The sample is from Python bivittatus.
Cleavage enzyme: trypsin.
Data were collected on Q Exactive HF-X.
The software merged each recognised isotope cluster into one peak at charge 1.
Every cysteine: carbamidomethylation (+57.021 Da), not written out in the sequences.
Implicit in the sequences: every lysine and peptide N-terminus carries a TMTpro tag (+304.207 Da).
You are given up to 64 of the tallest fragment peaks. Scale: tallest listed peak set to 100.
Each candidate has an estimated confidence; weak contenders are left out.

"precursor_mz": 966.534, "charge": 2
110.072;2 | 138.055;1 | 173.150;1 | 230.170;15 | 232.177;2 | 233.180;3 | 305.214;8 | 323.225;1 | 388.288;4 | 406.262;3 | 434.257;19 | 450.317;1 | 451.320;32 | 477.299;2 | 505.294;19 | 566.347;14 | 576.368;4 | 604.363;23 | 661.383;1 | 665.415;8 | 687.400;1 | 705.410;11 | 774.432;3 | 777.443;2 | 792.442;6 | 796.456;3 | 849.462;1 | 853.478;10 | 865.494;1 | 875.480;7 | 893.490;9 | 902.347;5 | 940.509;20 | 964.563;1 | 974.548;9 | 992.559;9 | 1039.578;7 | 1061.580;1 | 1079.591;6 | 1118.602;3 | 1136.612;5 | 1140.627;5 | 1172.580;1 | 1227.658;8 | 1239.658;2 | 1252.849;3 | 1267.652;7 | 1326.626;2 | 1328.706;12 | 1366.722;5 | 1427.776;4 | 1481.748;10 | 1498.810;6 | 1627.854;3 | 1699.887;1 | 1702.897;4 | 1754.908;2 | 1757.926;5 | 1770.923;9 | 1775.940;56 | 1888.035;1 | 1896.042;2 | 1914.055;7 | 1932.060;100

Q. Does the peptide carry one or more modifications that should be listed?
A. Nope.

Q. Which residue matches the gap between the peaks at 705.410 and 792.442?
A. Peak-to-peak difference 87.032; matches serine (S), residue mass 87.032.

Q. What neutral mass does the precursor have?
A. In daltons, 1931.053, from (m/z − 1.00728) × 2.

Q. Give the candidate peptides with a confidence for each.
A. EAVTSTVSGMVDK
How sure: 99%

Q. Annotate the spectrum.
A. y1 at 451.320 | y2 at 566.347 | y3 at 665.415 | y4 at 796.456 | y5 at 853.478 | y6 at 940.509 | y7 at 1039.578 | y8 at 1140.627 | y9 at 1227.658 | y10 at 1328.706 | y11 at 1427.776 | y12 at 1498.810 | b1 at 434.257 | b2 at 505.294 | b3 at 604.363 | b4 at 705.410 | b5 at 792.442 | b6 at 893.490 | b7 at 992.559 | b8 at 1079.591 | b9 at 1136.612 | b10 at 1267.652 | b11 at 1366.722 | b12 at 1481.748 | b4-H2O at 687.400 | b5-H2O at 774.432 | b6-H2O at 875.480 | b7-H2O at 974.548 | b8-H2O at 1061.580 | b9-H2O at 1118.602 | a1 at 406.262 | a2 at 477.299 | a3 at 576.368 | a6 at 865.494 | a7 at 964.563 | a10 at 1239.658 | parent at 1932.060 | intact tag at 305.214

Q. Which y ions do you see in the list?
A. y1, y2, y3, y4, y5, y6, y7, y8, y9, y10, y11 and y12.